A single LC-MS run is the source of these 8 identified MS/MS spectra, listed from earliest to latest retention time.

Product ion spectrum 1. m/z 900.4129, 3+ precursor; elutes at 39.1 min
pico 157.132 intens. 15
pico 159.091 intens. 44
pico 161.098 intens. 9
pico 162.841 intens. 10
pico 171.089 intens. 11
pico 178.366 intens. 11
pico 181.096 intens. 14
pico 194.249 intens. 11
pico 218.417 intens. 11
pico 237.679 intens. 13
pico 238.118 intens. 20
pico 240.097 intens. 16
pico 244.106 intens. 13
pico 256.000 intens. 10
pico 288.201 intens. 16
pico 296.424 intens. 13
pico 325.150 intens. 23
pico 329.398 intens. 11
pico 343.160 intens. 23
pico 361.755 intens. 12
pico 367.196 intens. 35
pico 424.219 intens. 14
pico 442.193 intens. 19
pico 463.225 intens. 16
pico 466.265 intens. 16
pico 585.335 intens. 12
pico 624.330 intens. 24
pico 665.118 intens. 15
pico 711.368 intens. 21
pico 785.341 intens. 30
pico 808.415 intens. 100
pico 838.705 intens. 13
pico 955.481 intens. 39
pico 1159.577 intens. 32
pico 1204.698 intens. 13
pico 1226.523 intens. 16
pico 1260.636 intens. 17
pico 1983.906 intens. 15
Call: YDGSSKFPTNEQWGFFPSASVGYK, 0.90
PTMs: none
Matched intensity: 55%
Cleavages seen: 9 of 23
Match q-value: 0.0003
From protein: SusC-like TonB-dependent receptor (Fjoh_4814, A5FAF5)
Precursor neutral mass: 2698.217 Da
Residues whose order the peaks leave open: Y1-F7, P8-E11, Q12-W13, G14-F15, A19-S20, G22-K24
Assignments:
  159.09 imm W
  244.11 internal WG
  343.16 internal PSAS
  367.20 y3
  442.19 internal PTNE
  466.27 y4
  624.33 y6
  711.37 y7
  785.34 b7
  808.42 y8
  955.48 y9
  1159.58 y11
  1226.52 b11

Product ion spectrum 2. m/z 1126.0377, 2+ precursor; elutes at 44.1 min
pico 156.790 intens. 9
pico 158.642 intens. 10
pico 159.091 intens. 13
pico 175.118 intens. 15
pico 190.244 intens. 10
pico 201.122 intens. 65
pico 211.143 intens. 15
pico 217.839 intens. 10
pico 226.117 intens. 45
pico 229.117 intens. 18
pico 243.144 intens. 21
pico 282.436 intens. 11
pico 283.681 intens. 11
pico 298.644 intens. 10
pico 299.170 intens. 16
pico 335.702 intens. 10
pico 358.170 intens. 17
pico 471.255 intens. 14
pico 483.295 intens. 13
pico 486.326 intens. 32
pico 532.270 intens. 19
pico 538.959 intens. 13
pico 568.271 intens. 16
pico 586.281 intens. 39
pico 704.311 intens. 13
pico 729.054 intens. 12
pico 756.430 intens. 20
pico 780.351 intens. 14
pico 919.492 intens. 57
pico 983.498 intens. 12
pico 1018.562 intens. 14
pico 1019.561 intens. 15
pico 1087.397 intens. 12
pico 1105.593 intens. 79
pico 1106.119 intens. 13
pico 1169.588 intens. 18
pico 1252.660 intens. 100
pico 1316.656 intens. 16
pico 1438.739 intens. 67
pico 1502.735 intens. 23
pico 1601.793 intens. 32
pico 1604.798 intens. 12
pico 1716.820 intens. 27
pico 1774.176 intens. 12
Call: DLNKDYWFSVYLNSIM[Oxidation]AR, 0.90
PTMs: oxidation on M16
Matched intensity: 67%
Cleavages seen: 8 of 17
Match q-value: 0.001
From protein: Carboxyl-terminal processing peptidase-1 (Fjoh_1430, A5FK03)
Precursor neutral mass: 2250.061 Da
Residues whose order the peaks leave open: D1-L2, N3-K4, S9-V10, Y11-A17
Assignments:
  159.09 imm W
  175.12 y1
  201.12 a2
  229.12 b2
  358.17 internal NKD
  471.26 b4
  568.27 b5-H2O
  586.28 b5
  756.43 y7-CH4SO
  919.49 y8-CH4SO
  983.50 y8
  1018.56 y9-CH4SO
  1019.56 y9-CH4SO 13C
  1105.59 y10-CH4SO
  1169.59 y10
  1252.66 y11-CH4SO
  1316.66 y11
  1438.74 y12-CH4SO
  1502.74 y12
  1601.79 y13-CH4SO
  1716.82 y14-CH4SO

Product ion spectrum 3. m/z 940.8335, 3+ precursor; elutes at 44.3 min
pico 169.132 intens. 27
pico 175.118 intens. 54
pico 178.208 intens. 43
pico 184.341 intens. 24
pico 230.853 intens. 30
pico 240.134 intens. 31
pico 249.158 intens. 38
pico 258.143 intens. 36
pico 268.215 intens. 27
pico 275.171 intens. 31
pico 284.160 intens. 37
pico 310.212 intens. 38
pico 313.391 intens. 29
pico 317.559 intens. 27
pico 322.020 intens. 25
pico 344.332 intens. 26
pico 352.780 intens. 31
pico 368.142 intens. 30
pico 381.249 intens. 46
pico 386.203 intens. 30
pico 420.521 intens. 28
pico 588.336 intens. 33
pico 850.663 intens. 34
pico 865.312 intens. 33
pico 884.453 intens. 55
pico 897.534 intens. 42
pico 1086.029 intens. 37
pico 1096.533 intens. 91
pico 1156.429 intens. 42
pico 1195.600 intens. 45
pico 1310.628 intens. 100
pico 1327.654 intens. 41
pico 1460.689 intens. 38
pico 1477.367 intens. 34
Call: [Gln->pyro-Glu]-QFLGGLERPDVDKIDGLSPVIAIEQK, 0.90
PTMs: cyclisation to pyroglutamate on the N-terminus
Matched intensity: 45%
Cleavages seen: 7 of 25
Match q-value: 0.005
From protein: UvrABC system protein A (Fjoh_4509, A5FBB4)
Precursor neutral mass: 2819.479 Da
Residues whose order the peaks leave open: Q1-R8, P9-D10, K13-S18, P19-I21, A22-E24, Q25-K26
Assignments:
  258.14 y2-NH3
  275.17 y2
  284.16 internal SPV
  310.21 internal PVI
  381.25 internal PVIA
  386.20 y3-H2O
  588.34 y5
  884.45 b8
  897.53 y8
  1096.53 b10
  1195.60 b11
  1310.63 b12

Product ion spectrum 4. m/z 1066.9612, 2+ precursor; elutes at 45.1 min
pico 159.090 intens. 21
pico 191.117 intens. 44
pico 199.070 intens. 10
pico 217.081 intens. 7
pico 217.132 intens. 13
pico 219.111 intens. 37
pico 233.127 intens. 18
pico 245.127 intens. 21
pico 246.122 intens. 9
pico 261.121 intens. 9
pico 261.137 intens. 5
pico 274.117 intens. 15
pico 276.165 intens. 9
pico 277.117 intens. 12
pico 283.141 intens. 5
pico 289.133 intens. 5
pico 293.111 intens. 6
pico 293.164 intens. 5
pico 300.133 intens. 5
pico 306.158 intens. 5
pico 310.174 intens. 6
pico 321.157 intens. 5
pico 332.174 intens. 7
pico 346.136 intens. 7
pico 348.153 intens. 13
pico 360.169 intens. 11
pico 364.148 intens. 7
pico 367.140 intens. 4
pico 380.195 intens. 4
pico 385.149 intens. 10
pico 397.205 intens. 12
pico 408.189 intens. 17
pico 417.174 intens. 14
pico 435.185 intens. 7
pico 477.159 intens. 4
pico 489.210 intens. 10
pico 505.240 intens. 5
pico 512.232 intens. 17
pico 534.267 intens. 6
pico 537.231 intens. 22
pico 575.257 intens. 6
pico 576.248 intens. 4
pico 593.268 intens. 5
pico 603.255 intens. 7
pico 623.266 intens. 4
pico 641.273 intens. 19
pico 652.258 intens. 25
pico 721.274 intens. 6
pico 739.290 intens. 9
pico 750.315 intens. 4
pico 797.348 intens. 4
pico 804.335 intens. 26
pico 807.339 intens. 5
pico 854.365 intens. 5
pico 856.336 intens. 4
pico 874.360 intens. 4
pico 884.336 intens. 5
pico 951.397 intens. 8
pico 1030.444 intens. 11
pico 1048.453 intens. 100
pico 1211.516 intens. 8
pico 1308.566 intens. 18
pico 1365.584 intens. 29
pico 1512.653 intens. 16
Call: AFESWFGPYPFYEDSYK, 0.99
PTMs: none
Matched intensity: 82%
Cleavages seen: 14 of 16
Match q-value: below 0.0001
From protein: Peptidase family M1, membrane alanine aminopeptidase (Fjoh_2868, A5FFX2)
Precursor neutral mass: 2131.908 Da
Residues whose order the peaks leave open: A1-F2, Y16-K17
Assignments:
  159.09 imm W
  191.12 a2
  199.07 internal ES-H2O
  217.08 internal ES
  217.13 internal PF-CO
  219.11 b2
  233.13 internal PY-CO
  245.13 internal PF
  246.12 internal SW-CO
  261.12 internal PY
  274.12 internal SW
  277.12 internal FE
  293.11 internal YE
  310.17 y2
  346.14 internal FES-H2O
  348.15 b3
  364.15 internal FES
  397.21 y3
  408.19 internal YPF
  417.17 b4-H2O
  435.19 b4
  505.24 internal PYPF
  512.23 y4
  537.23 internal PFYE
  603.26 b5-H2O
  623.27 y5-H2O
  641.27 y5
  652.26 internal PFYED
  739.29 internal PFYEDS
  750.32 b6-H2O
  797.35 internal PYPFYE
  804.34 y6
  807.34 b7-H2O
  951.40 y7
  1030.44 y8-H2O
  1048.45 y8
  1211.52 y9
  1308.57 y10
  1365.58 y11
  1512.65 y12

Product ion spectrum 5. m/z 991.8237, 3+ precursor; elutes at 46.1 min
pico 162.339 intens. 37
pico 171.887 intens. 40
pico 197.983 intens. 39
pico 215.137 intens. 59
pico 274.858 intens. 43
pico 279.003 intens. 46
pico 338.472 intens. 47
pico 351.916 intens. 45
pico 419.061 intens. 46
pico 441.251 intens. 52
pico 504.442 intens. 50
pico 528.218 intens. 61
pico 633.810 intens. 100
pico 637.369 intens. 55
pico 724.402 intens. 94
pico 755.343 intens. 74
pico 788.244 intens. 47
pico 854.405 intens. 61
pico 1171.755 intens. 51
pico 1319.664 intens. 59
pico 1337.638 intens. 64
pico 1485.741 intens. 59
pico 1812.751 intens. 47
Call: HDGAFLNVQGNLAFSTDSYVISPVFFK, 0.90
PTMs: none
Matched intensity: 49%
Cleavages seen: 8 of 26
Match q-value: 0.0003
From protein: Hydrogenase expression/formation protein HypE (Fjoh_3902, A5FD00)
Precursor neutral mass: 2972.449 Da
Residues whose order the peaks leave open: H1-F5, L6-N7, Q9-L12, F14-I21, P23-V24, F25-K27
Assignments:
  441.25 y3
  528.22 b5
  633.81 b12^2+
  637.37 y5
  724.40 y6
  755.34 b7
  854.41 b8
  1319.66 b13-H2O
  1337.64 b13

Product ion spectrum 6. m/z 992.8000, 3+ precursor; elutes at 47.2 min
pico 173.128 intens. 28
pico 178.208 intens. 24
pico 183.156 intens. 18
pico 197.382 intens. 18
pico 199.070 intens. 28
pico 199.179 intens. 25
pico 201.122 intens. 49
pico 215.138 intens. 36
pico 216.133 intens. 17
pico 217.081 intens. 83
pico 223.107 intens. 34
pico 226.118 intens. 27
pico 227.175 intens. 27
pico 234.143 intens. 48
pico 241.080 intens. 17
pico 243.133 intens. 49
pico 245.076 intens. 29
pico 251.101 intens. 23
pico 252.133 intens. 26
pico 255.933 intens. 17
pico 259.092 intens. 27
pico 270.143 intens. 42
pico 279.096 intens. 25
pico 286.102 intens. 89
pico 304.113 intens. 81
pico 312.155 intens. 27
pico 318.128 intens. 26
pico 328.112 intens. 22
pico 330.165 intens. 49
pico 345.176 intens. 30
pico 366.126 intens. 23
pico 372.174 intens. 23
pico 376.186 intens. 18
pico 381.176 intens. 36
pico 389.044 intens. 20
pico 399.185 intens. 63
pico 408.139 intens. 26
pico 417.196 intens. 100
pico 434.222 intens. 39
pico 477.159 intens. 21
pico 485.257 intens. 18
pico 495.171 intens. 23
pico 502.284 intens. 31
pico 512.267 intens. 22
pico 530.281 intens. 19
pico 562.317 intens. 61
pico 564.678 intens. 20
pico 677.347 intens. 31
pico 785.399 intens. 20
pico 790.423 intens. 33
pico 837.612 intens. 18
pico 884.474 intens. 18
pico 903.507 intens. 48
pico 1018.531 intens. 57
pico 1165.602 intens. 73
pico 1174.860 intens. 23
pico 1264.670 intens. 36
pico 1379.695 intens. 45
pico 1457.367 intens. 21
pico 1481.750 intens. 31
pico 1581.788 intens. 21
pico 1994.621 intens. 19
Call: ISSEIIEESYDETTDVFDLLDKAESK, 0.99
PTMs: none
Matched intensity: 81%
Cleavages seen: 14 of 25
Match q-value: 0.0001
From protein: Replicative DNA helicase (Fjoh_0041, A5FNY6)
Precursor neutral mass: 2975.378 Da
Residues whose order the peaks leave open: I1-S2, S3-E4, I6-E12, A23-E24, S25-K26
Assignments:
  173.13 a2
  199.07 internal SE-H2O
  199.18 internal II-CO
  201.12 b2
  215.14 internal EI-CO
  216.13 y2-H2O
  217.08 internal SE
  223.11 internal SY-CO
  227.18 internal II
  234.14 y2
  241.08 internal EE-H2O
  243.13 internal EI
  245.08 internal DE
  251.10 internal SY
  259.09 internal EE
  270.14 b3-H2O
  279.10 internal YD
  286.10 internal SSE-H2O
  304.11 internal SSE
  312.16 internal SEI-H2O
  318.13 internal TTD
  330.17 internal SEI
  345.18 y3-H2O
  366.13 internal SYD
  372.17 internal IEE
  376.19 internal FDL
  399.19 b4-H2O
  408.14 internal YDE
  417.20 b4
  434.22 y4
  485.26 internal EIIE
  495.17 internal ESYD
  502.28 a5
  512.27 b5-H2O
  530.28 b5
  562.32 y5
  677.35 y6
  790.42 y7
  903.51 y8
  1018.53 y9
  1165.60 y10
  1264.67 y11
  1379.70 y12
  1581.79 y14

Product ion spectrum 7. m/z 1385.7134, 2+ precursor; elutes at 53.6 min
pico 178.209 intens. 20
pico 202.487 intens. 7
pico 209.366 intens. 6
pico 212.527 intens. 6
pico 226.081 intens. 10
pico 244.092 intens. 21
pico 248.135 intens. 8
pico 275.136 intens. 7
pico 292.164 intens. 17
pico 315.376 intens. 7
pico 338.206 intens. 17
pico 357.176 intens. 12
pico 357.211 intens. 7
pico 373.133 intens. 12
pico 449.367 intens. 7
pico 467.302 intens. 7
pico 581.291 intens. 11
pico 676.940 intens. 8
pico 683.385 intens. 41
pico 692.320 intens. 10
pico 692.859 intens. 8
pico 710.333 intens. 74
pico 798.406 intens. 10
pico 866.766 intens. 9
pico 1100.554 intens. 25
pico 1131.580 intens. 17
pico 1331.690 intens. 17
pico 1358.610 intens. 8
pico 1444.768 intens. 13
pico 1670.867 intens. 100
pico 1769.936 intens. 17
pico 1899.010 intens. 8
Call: [Gln->pyro-Glu]-QILENEYKVPEISLGYLDITFFR, 0.90
PTMs: cyclisation to pyroglutamate on the N-terminus
Matched intensity: 77%
Cleavages seen: 10 of 22
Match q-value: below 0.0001
From protein: Phosphoribosyltransferase (Fjoh_4547, A5FB68)
Precursor neutral mass: 2769.412 Da
Residues whose order the peaks leave open: Q1-L3, E4-N5, Y7-K8, P10-E11, S13-L14, G15-L17, I19-R23
Assignments:
  226.08 internal EN-H2O
  244.09 internal EN
  292.16 internal YK
  338.21 b3
  357.18 internal LEN
  373.13 internal ENE
  581.29 b5
  683.39 y5
  692.32 b6-H2O
  710.33 b6
  798.41 y6
  1100.55 b9
  1131.58 y9
  1331.69 y11
  1444.77 y12
  1670.87 y14
  1769.94 y15

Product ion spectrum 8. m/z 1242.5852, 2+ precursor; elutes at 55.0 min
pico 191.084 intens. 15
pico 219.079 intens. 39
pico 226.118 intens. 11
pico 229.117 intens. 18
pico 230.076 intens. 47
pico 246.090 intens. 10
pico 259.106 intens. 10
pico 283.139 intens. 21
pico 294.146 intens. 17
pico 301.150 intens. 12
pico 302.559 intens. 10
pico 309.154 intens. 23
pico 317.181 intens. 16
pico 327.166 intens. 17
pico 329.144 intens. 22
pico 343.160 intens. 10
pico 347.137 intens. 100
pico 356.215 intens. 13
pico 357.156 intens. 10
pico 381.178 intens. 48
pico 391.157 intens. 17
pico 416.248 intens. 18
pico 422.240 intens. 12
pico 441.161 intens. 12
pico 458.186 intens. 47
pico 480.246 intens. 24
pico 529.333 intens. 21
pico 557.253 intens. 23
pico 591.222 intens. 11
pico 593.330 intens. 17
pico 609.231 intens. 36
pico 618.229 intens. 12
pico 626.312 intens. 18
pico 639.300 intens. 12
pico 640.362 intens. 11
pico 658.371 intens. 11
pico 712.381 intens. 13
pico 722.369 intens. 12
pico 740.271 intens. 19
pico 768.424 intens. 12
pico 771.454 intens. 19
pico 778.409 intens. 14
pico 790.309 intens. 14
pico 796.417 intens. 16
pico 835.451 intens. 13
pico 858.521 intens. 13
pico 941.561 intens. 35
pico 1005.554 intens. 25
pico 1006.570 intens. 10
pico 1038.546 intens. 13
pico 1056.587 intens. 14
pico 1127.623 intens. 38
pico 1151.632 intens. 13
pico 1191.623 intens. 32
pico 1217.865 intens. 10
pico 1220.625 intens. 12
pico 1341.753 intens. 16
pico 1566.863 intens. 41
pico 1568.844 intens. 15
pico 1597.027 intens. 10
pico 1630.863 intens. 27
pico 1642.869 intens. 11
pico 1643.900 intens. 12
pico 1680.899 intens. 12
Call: M[Oxidation]AQFDMNPQTIADGILELVSM[Oxidation]K, 0.99
PTMs: oxidation on M1 and oxidation on M21
Matched intensity: 63%
Cleavages seen: 13 of 21
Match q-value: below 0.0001
From protein: Short-chain dehydrogenase/reductase SDR (Fjoh_3192, A5FF05)
Precursor neutral mass: 2483.156 Da
Residues whose order the peaks leave open: M1-A2, F4-D5, P8-I11, A12-D13, G14-I15, M21-K22
Assignments:
  191.08 a2
  219.08 b2
  283.14 b3-CH4SO
  294.15 y2
  309.15 internal PQT-H2O
  317.18 y3-CH4SO
  327.17 internal PQT
  347.14 b3
  356.22 internal ILE
  381.18 y3
  391.16 internal QFD
  416.25 y4-CH4SO
  480.25 y4
  529.33 y5-CH4SO
  591.22 b5-H2O
  593.33 y5
  609.23 b5
  626.31 internal PQTIAD
  658.37 y6-CH4SO
  722.37 y6
  740.27 b6
  771.45 y7-CH4SO
  790.31 b7-CH4SO
  835.45 y7
  941.56 y9-CH4SO
  1005.55 y9
  1056.59 y10-CH4SO
  1127.62 y11-CH4SO
  1191.62 y11
  1341.75 y13-CH4SO
  1566.86 y15-CH4SO
  1630.86 y15
  1680.90 y16-CH4SO

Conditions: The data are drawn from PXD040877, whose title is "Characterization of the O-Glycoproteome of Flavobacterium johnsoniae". Species sampled: Flavobacterium johnsoniae UW101. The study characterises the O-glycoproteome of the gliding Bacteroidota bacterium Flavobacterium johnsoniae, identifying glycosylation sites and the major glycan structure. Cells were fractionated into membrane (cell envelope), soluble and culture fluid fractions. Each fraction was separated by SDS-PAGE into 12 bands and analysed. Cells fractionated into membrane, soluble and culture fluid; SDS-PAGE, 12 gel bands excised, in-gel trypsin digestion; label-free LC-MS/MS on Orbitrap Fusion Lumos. Recorded for this sample: strain: UW101; material: soluble fraction; extract: SDS-PAGE gel bands, trypsin digest. The peptides result from digestion with trypsin. Source instrument: Orbitrap Fusion Lumos.